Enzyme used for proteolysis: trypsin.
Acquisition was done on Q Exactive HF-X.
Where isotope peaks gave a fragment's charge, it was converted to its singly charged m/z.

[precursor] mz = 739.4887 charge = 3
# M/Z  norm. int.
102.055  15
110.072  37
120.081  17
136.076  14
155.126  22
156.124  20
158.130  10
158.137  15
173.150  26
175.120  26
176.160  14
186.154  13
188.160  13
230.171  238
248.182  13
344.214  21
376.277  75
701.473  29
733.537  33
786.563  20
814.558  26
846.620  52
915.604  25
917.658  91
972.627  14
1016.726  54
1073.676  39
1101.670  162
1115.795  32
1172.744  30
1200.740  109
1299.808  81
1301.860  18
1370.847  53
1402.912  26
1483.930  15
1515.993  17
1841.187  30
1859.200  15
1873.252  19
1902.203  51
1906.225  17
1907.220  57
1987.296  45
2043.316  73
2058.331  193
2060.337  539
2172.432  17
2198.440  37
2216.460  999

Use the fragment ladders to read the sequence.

Converting the precursor at m/z 739.4887 (3+) to neutral mass gives 2215.444 Da.

y series, read from the C-terminus, beginning at water plus a proton (19.018):
y1 376.277: +357.259 = K(+229.16)
y2 733.537: +357.260 = K(+229.16)
y3 846.620: +113.083 = L/I
y4 917.658: +71.038 = A
y5 1016.726: +99.068 = V
y6 1115.795: +99.069 = V
y ion 1301.860: +186.065 = perhaps W, or A + D, or E + G (order unknown)
y ion 1402.912: +101.052 = T
y ion 1515.993: +113.081 = L/I
y ion 1873.252: +357.259 = K(+229.16)
Remainder from the last y ion to MH+: 343.20 = N with the terminal +229.16

For the b series, read from the N-terminus and start from a proton (1.007):
b1 344.214: +343.207 = N with the terminal +229.16
b2 701.473: +357.259 = K(+229.16)
b3 814.558: +113.085 = L/I
b4 915.604: +101.046 = T
b5 972.627: +57.023 = G
b6 1101.670: +129.043 = E
b7 1200.740: +99.070 = V
b8 1299.808: +99.068 = V
b9 1370.847: +71.039 = A
b10 1483.930: +113.083 = L/I
b11 1841.187: +357.257 = K(+229.16)
Gap between the last b ion and the whole peptide (MH+, less water): 357.25 = K(+229.16)

The matching peptide is (+229.16)-NK(+229.16)LTGEVVALK(+229.16)K(+229.16); 2215.444 Da is its calculated mass. Telling L from I takes more than these masses.

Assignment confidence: almost certain, 99%
Assignments: y1 at 376.277 | y2 at 733.537 | y3 at 846.620 | y4 at 917.658 | y5 at 1016.726 | y6 at 1115.795 | y8 at 1301.860 | y9 at 1402.912 | y10 at 1515.993 | y11 at 1873.252 | b1 at 344.214 | b2 at 701.473 | b3 at 814.558 | b4 at 915.604 | b5 at 972.627 | b6 at 1101.670 | b7 at 1200.740 | b8 at 1299.808 | b9 at 1370.847 | b10 at 1483.930 | b11 at 1841.187 | a3 at 786.563 | a6 at 1073.676 | a7 at 1172.744 | p at 2216.460 | immonium E at 102.055 | tag ion at 230.171